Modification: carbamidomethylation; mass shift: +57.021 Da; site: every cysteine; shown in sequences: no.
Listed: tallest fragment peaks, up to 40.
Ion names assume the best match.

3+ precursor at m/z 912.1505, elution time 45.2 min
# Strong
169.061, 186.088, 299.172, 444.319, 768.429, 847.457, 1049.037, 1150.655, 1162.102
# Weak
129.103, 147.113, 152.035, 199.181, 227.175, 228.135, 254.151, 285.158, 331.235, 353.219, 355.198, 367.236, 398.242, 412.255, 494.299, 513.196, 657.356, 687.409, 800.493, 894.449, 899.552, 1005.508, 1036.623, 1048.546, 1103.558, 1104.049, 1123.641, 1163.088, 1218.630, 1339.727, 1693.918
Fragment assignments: y(1) +K = 147.11; y(3) +AL = 331.24; y(4) +I = 444.32; y(6) +QD = 687.41; y(7) +I = 800.49; y(8) +V = 899.55; y(9) +H = 1036.62; y(10) +S = 1123.64; y(12) +SE = 1339.73; y(15) +PEK = 1693.92; y(15)^2+ = 847.46; y(19)^2+ = 1048.55; y(21)^2+ +VQ = 1162.10; y(22)^2+ +I = 1218.63; b(2) +GQ = 186.09; b(3) +L = 299.17; b(4) +I = 412.26; y(1)-18 = 129.10; y(20)-18^2+ = 1103.56; y(20)-17^2+ = 1104.05; b(2)-17 = 169.06; b(5)-17 = 494.30; int(LI-28) = 199.18; int(LI) = 227.18; int(VQ) = 228.14; int(PEK) = 355.20
ID: GQLIVQSAEDPEKSESHVIQDIALK
Probability correct: 99%
Modifications: none | Precursor error: +4.1 ppm | Backbone bonds with an ion: 14 of 24 | From protein: DENN domain-containing protein 10 (DENND10, Q8TCE6) | Protein positions: 280-304 | Observed mass: 2733.430 Da

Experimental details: Biological source: Homo sapiens. Acquired with HCD fragmentation.